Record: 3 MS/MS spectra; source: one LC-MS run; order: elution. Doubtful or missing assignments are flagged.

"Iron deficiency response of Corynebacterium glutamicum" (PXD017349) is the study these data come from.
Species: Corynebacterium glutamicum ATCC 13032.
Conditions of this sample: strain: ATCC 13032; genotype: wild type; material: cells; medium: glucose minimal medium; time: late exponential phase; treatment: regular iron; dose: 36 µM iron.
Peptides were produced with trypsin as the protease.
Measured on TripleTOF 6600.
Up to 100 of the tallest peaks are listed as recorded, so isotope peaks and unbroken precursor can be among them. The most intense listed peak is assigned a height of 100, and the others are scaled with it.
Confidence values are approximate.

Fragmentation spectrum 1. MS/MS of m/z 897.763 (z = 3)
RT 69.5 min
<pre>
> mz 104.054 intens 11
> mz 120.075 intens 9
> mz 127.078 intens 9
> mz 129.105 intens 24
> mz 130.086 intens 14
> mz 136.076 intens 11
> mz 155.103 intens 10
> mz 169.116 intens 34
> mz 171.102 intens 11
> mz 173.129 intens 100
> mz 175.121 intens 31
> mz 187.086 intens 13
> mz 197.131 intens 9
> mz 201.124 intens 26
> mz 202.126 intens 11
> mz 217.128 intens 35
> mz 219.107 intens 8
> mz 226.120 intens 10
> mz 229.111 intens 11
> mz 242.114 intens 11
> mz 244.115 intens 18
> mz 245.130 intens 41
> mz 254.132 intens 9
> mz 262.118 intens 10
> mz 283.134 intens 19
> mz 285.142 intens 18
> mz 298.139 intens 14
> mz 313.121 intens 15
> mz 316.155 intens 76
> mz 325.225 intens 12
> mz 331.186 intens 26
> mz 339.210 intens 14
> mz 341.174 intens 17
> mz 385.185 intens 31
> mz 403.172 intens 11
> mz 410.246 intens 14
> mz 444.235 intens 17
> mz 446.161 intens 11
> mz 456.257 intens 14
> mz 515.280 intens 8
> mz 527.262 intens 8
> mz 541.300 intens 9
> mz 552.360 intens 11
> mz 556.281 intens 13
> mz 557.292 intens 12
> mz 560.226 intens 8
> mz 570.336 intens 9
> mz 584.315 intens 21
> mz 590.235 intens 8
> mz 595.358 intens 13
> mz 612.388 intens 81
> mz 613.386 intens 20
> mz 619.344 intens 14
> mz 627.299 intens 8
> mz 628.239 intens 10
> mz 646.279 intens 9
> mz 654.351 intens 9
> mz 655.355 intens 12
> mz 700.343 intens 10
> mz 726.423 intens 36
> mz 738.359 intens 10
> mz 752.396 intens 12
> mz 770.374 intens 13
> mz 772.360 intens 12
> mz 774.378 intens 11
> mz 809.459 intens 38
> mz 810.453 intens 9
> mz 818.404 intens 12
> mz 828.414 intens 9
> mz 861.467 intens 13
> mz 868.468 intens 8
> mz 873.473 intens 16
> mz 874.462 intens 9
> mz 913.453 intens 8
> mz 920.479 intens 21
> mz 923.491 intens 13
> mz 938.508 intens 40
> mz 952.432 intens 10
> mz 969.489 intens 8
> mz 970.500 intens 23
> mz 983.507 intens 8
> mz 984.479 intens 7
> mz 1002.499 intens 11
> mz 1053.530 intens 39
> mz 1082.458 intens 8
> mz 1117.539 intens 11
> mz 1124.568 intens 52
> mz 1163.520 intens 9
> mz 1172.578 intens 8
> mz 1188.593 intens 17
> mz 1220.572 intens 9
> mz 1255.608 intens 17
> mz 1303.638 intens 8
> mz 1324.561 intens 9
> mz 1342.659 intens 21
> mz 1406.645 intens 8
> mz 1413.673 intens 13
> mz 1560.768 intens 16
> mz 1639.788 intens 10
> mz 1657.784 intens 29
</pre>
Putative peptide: SLDAGSDKPVPFASMADEM[+15.9949]NPALGVR
Confidence in the match: good, 90%
Other contenders: n/a
Peak labels: 104.054 -> Imm-M; 173.129 -> a(2); 175.121 -> y(1); 201.124 -> b(2); 298.139 -> b(3)-H2O; 316.155 -> b(3); 325.225 -> internal KPV; 595.358 -> y(6)-NH3; 612.388 -> y(6); 613.386 -> y(6) isotope; 646.279 -> b(7); 726.423 -> y(7); 774.378 -> b(8); 873.473 -> y(8); 970.500 -> b(10); 984.479 -> y(9)-H2O; 1002.499 -> y(9); 1117.539 -> y(10); 1124.568 -> y(21)(2+); 1188.593 -> y(23)(2+); 1342.659 -> y(13)-CH4SO; 1406.645 -> y(13); 1560.768 -> y(15)-CH4SO

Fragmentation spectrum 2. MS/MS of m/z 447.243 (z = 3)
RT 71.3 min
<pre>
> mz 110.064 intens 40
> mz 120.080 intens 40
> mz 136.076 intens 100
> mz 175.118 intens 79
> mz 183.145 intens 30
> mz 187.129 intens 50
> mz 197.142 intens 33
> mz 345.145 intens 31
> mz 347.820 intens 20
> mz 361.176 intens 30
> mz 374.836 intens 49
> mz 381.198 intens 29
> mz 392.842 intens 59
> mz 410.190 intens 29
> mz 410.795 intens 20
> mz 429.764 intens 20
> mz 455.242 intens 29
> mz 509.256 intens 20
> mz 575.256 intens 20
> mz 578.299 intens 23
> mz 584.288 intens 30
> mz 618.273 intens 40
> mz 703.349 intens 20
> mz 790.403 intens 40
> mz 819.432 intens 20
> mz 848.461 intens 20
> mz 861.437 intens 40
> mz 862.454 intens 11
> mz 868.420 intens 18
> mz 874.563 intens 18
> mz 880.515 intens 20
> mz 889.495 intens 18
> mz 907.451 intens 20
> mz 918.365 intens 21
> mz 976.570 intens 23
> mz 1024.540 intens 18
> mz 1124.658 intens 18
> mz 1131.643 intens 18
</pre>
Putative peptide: no reliable match

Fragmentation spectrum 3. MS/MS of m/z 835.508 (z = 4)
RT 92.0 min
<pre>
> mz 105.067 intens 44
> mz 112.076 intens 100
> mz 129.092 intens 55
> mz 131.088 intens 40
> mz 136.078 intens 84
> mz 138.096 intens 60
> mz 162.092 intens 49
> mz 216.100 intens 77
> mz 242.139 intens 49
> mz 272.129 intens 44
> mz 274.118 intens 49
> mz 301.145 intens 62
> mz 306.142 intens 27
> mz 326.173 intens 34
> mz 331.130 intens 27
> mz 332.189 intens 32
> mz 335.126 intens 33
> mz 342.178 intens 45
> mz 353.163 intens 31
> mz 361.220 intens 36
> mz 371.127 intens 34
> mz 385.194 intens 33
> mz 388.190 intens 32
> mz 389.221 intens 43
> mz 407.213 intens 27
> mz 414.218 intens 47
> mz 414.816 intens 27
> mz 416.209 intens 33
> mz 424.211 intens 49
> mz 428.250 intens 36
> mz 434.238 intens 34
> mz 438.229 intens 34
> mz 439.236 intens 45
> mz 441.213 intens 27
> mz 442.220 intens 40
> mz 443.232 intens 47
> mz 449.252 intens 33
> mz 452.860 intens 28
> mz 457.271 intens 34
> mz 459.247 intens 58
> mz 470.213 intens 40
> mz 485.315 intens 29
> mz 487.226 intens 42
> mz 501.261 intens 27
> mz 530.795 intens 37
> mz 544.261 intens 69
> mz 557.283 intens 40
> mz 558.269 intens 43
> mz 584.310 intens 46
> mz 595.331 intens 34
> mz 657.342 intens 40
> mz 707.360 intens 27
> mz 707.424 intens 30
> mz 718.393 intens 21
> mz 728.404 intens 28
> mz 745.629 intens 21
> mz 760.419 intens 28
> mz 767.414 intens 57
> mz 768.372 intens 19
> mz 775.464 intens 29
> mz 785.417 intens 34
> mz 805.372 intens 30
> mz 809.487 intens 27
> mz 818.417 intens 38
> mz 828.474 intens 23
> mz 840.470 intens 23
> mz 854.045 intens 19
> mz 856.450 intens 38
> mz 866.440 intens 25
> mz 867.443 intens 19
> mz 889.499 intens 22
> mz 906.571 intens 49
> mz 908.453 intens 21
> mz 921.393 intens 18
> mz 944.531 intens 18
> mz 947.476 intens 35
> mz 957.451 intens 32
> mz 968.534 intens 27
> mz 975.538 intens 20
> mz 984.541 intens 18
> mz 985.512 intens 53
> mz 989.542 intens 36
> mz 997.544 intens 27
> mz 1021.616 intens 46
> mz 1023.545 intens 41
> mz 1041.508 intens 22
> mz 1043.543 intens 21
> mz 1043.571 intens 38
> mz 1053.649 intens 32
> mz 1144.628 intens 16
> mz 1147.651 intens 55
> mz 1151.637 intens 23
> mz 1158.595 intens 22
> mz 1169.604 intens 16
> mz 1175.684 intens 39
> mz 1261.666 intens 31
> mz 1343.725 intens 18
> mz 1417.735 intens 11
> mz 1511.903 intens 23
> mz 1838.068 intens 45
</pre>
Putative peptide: unidentified